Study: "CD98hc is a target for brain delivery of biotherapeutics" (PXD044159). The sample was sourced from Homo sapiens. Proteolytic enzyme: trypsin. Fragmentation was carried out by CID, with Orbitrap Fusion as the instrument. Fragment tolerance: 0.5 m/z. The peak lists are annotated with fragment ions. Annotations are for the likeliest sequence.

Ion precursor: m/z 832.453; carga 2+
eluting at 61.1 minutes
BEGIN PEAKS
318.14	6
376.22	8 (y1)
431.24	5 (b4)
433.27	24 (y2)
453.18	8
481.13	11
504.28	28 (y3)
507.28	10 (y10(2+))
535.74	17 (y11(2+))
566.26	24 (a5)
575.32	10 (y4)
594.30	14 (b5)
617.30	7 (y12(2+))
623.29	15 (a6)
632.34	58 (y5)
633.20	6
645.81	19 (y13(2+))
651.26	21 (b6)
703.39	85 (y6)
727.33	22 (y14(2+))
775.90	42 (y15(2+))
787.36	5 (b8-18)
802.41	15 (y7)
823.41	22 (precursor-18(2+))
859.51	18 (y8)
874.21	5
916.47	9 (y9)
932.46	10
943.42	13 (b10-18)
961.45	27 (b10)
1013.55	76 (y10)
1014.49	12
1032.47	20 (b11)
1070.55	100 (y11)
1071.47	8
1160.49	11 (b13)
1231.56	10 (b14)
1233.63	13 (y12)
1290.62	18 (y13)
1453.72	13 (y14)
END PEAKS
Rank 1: LPYGYGPGGVAGAAGK(tmt) (confidence 99%)
Chemical formula: C74[13C]4H119N18[15N]O21
Intensity explained: 92%
Bonds covered: 15 of 15
Precursor neutral mass: 1662.891 Da